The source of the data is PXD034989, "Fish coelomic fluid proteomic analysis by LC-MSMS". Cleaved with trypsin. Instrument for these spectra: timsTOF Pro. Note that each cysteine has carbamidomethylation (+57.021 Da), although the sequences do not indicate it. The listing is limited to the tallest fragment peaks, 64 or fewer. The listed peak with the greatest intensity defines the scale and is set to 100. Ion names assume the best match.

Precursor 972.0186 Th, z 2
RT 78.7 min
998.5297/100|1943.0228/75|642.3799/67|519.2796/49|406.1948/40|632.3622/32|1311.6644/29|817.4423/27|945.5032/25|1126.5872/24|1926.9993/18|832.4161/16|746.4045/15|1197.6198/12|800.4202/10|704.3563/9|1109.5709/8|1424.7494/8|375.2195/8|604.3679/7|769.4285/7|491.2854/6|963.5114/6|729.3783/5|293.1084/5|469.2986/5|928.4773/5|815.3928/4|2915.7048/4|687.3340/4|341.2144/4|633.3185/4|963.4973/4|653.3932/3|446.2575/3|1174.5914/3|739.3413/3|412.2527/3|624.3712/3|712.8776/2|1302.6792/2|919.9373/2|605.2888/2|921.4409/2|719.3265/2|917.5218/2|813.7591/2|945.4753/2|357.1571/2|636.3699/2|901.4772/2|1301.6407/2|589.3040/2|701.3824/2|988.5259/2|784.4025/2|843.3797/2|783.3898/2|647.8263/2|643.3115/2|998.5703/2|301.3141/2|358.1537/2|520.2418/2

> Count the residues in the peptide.
Length: 17 residues.

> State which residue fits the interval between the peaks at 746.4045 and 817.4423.
Spacing 71.0378 -> alanine (A), residue mass 71.0371.

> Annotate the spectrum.
b2 293.1084 | int(LIN) 341.2144 | int(QPM) 357.1571 | y3 375.2195 | b3 406.1948 | int(LINA) 412.2527 | y4 446.2575 | int(ELLI) 469.2986 | a4 491.2854 | b4 519.2796 | a5 604.3679 | y6-H2O 624.3712 | b5 632.3622 | y6 642.3799 | y12-NH3++ 647.8263 | y13++ 712.8776 | b6-NH3 729.3783 | b6 746.4045 | b7-NH3 800.4202 | b7 817.4423 | y8 901.4772 | b8-NH3 928.4773 | b8 945.5032 | p-NH3++ 963.4973 | y9 998.5297 | y10 1126.5872 | y11 1197.6198 | b11 1301.6407 | y12 1311.6644 | y13 1424.7494 | p 1943.0228

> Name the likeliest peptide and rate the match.
1) YELLINAQPMQPVADLK | very high, 99%